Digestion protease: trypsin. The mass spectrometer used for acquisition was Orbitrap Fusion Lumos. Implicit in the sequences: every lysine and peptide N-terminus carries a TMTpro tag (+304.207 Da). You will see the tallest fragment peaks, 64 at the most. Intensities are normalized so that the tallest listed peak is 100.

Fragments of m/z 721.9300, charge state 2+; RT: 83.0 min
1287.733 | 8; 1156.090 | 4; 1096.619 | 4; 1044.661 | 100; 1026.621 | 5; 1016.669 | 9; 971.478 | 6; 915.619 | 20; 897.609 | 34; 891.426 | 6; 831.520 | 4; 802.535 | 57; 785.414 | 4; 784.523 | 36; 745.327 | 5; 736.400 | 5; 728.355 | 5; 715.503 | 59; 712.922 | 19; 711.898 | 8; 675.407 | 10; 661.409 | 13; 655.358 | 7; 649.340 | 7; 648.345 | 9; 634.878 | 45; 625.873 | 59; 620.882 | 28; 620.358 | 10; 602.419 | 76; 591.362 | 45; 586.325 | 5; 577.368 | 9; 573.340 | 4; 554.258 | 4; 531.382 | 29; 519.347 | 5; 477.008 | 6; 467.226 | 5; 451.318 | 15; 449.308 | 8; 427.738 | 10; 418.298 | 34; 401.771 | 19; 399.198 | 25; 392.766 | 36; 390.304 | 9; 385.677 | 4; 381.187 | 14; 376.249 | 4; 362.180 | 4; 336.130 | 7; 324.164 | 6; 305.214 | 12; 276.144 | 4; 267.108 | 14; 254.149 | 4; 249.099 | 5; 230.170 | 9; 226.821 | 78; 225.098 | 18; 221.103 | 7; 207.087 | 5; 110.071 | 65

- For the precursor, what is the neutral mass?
  The expression (m/z − 1.00728) × 2 evaluates to 1441.845 Da.

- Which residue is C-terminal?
  That is glycine (G).

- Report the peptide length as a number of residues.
  11 amino acid residues.

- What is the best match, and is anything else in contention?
  LLAISLEHSVG
Est. probability: 99%

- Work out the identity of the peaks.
  b7 at 1044.661; b3 at 602.419; Imm-H at 110.071; b4 at 715.503; b9-H2O(2+) at 625.873; b5 at 802.535; b9(2+) at 634.878; b8(2+) at 591.362; b5-H2O at 784.523; b6-H2O at 897.609; b1 at 418.298; b2 at 531.382; y4 at 399.198; b6 at 915.619; parent-H2O(2+) at 712.922; int. HS at 225.098; int. EH at 267.108; y4-H2O at 381.187; tag ion at 305.214; b10-H2O(2+) at 675.407; a1 at 390.304; a7 at 1016.669; int. HSV at 324.164; int. HS-H2O at 207.087; int. SLEH at 467.226; int. EH-H2O at 249.099; y7 at 728.355

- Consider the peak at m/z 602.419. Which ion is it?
  Ion: b3. m/z: 602.419. Corresponds to the first 3 residues (LLA), charge 1+.